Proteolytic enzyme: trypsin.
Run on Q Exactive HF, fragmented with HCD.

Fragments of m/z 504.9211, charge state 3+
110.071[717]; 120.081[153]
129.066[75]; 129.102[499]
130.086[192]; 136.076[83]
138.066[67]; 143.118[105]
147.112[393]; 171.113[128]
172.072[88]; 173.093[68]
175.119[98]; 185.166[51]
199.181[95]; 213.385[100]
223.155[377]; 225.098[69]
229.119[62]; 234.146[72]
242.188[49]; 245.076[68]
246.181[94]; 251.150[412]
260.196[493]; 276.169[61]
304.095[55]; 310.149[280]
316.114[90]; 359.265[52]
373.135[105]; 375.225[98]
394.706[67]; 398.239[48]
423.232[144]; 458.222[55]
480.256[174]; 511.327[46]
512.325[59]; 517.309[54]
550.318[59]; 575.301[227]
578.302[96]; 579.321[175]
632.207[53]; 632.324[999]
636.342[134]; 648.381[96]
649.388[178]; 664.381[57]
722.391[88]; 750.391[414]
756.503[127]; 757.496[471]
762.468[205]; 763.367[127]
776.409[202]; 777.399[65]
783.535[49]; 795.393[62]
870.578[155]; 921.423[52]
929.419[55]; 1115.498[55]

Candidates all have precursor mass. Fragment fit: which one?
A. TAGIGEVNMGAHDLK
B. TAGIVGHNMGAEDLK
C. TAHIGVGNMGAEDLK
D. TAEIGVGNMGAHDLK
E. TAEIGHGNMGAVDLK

C - TAHIGVGNMGAEDLK.

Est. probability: 99%
Labelled peaks: 110.071 imm(H), 129.066 internal GA, 129.102 y1-H2O, 130.086 y1-NH3, 143.118 internal IG-CO, 147.112 y1, 171.113 internal IG, 172.072 internal GN, 173.093 b2, 223.155 internal HI-CO, 229.119 internal DL, 242.188 y2-H2O, 245.076 internal ED, 251.150 internal HI, 260.196 y2, 310.149 b3, 316.114 internal AED, 373.135 internal GAED, 375.225 y3, 423.232 b4, 480.256 b5, 575.301 y5, 579.321 b6, 632.324 y6, 636.342 b7, 722.391 a8, 750.391 b8, 763.367 y7, 921.423 b10-NH3